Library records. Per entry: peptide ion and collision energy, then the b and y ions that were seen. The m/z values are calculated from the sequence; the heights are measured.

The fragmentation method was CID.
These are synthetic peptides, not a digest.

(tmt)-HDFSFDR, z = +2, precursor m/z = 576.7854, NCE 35
175.119 15 y1
358.682 3 b4²⁺
367.229 8 b1
437.214 1 y3
482.256 100 b2
489.730 13 b6²⁺
524.246 5 y4
629.324 7 b3
671.315 95 y5
716.357 12 b4
786.342 22 y6
863.425 5 b5
978.452 67 b6

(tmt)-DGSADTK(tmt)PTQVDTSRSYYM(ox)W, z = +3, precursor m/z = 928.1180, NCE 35
345.197 12 b1
567.314 38 b7²⁺
675.315 75 b5
730.393 12 b10²⁺
779.927 6 b11²⁺
837.441 100 b12²⁺
1054.520 69 y15²⁺
1109.472 25 y8
1134.579 6 b17²⁺
1216.111 6 b18²⁺
1219.578 19 y19²⁺
1649.726 6 y13

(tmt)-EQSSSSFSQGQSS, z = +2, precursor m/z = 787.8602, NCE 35
359.213 5 b1
378.162 9 y4
487.271 8 b2
506.221 11 y5
574.303 8 b3
593.253 54 y6
661.335 17 b4
740.321 12 y7
748.367 20 b5
827.353 9 y8
835.399 20 b6
914.385 9 y9
982.468 100 b7
1001.417 5 y10
1069.500 31 b8
1088.449 3 y11
1197.558 45 b9
1254.580 6 b10
1382.639 3 b11

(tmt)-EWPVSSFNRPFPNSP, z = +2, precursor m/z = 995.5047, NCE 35
317.146 3 y3
359.213 28 b1
407.714 1 y7²⁺
414.198 7 y4
464.735 5 y8²⁺
545.292 43 b2
581.786 1 y10²⁺
642.345 14 b3
658.320 3 y6
666.849 8 b9²⁺
715.375 3 b10²⁺
741.413 20 b4
788.909 14 b11²⁺
814.421 11 y7
816.402 4 y14²⁺
828.445 11 b5
837.435 14 b12²⁺
894.457 36 b13²⁺
915.477 20 b6
928.464 34 y8
937.973 100 b14²⁺
1062.546 5 b7
1075.532 5 y9
1162.564 12 y10
1176.589 8 b8
1249.596 25 y11
1332.690 13 b9
1348.664 5 y12
1429.743 4 b10
1445.717 88 y13
1576.811 9 b11
1631.797 28 y14
1673.864 1 b12

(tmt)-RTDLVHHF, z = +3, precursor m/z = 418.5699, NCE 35
166.086 5 y1
301.677 19 b3²⁺
303.145 12 y2
326.682 1 y5²⁺
358.219 2 b4²⁺
384.195 2 y6²⁺
386.271 3 b1
407.753 7 b5²⁺
476.282 100 b6²⁺
487.319 1 b2
539.273 1 y4
544.812 20 b7²⁺
652.357 4 y5
814.498 2 b5
951.557 1 b6

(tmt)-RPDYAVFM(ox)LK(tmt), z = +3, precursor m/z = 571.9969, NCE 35
299.679 100 b3²⁺
376.276 54 y1
381.211 8 b4²⁺
392.235 8 y4²⁺
416.729 31 b5²⁺
466.264 62 b6²⁺
489.360 54 y2
539.798 54 b7²⁺
613.315 46 b8²⁺
636.395 15 y3
669.858 23 b9²⁺
783.464 15 y4
931.520 15 b6
1116.632 8 y7